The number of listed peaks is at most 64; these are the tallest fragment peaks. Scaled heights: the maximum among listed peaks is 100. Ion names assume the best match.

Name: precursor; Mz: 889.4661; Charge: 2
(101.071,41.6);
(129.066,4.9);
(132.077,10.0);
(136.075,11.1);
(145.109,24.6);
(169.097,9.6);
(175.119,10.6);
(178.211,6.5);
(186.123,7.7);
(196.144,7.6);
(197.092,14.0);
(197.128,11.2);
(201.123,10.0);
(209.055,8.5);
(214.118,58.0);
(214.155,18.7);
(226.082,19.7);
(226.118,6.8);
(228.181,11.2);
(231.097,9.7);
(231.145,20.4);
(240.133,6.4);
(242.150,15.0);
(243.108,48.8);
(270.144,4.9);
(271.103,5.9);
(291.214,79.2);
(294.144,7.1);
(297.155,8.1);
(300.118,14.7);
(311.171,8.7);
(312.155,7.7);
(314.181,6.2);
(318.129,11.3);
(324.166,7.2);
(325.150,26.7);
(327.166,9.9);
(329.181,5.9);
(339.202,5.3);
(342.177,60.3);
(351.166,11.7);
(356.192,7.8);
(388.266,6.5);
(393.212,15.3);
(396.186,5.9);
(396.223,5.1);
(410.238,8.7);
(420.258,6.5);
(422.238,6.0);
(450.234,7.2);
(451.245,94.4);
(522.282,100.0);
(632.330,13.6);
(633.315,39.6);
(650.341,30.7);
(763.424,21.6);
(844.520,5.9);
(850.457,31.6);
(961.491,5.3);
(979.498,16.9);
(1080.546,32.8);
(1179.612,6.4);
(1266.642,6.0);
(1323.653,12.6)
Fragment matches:
y1 291.214
y2 451.245
y3 522.282
y4 650.341
y5 763.424
y6 850.457
y7 979.498
y8 1080.546
y9 1179.612
y10 1266.642
b2 214.118
b3 342.177
y4-H2O 632.330
y4-NH3 633.315
y7-H2O 961.491
b2-NH3 197.092
b3-H2O 324.166
b3-NH3 325.150
a2 186.123
a3 314.181
int. VT 201.123
int. QI-CO 214.155
int. TE 231.097
int. QI 242.150
int. NQ 243.108
int. TES-H2O 300.118
int. SLQ-H2O 311.171
int. TES 318.129
int. SLQ 329.181
int. NQI 356.192
imm. Q 101.071
whole tag 145.109
Candidate: VNQIGSVTESLQAC[Carbamidomethyl]K[iTRAQ4plex]
Conf.: 50%
Other possibilities: VNQIGSVTESIQAC[Carbamidomethyl]K[iTRAQ4plex] [50%]
These differ only by I and L, which have the same mass.
Observed mass: 1776.918 Da

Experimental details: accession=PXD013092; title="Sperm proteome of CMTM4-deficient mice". The sample originates from Mus musculus. The proteins underwent trypsin digestion. Note that the instrument was Q Exactive.